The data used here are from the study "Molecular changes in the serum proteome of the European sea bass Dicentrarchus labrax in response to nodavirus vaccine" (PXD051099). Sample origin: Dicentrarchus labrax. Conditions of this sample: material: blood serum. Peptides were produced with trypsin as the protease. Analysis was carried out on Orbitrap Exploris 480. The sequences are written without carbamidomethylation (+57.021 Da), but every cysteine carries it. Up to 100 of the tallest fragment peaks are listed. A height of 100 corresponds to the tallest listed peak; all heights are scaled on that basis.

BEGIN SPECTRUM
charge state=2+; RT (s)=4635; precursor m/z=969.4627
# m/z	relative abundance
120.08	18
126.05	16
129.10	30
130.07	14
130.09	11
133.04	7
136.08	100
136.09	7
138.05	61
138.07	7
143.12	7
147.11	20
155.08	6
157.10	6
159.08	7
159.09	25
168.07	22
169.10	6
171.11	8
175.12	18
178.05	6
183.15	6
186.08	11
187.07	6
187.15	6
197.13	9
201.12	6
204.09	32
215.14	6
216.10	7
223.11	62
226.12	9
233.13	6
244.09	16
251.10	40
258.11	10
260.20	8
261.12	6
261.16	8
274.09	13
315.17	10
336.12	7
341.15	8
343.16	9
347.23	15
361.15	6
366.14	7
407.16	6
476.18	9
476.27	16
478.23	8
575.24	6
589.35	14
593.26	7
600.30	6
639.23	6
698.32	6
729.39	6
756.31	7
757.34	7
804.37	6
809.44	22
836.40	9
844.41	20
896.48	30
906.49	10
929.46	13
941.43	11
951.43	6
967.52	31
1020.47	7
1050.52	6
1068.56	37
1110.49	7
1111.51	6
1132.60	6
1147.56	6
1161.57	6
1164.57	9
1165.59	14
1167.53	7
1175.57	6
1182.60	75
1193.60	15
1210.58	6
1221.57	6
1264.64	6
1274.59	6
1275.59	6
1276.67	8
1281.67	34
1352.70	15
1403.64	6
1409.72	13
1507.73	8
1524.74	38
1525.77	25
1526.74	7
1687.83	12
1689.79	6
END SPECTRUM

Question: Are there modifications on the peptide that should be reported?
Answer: None to report.

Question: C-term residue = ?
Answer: Lysine, i.e. K.

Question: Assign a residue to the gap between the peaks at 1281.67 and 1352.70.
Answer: Delta = 71.03; match: alanine (A) (residue mass 71.04).

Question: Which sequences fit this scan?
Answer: SYYDGAVNTASGYLESIK
Conf.: high, 99%

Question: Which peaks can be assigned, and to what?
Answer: y1 147.11, y2 260.20, y3 347.23, y4 476.27, y5 589.35, y7 809.44, y8 896.48, y9 967.52, y10 1068.56, y11 1182.60, y12 1281.67, y13 1352.70, y14 1409.72, y15 1524.74, y16 1687.83, y16^2 844.41, b2 251.10, b7 756.31, y1-18 129.10, y1-17 130.09, y11-18 1164.57, y11-17 1165.59, y12-17 1264.64, y15-17 1507.73, b6-18 639.23, a2 223.11, internal AV-28 143.12, internal AS 159.08, internal AV 171.11, internal SI 201.12, internal NT 216.10, internal DGA 244.09, internal VNT 315.17, internal YDG 336.12, internal DGAV 343.16, internal YDGA 407.16, immonium Y 136.08

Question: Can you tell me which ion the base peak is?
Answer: m/z: 136.08 | Ion: immonium Y | Description: the immonium ion of tyrosine

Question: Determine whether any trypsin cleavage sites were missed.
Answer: No missed cleavages.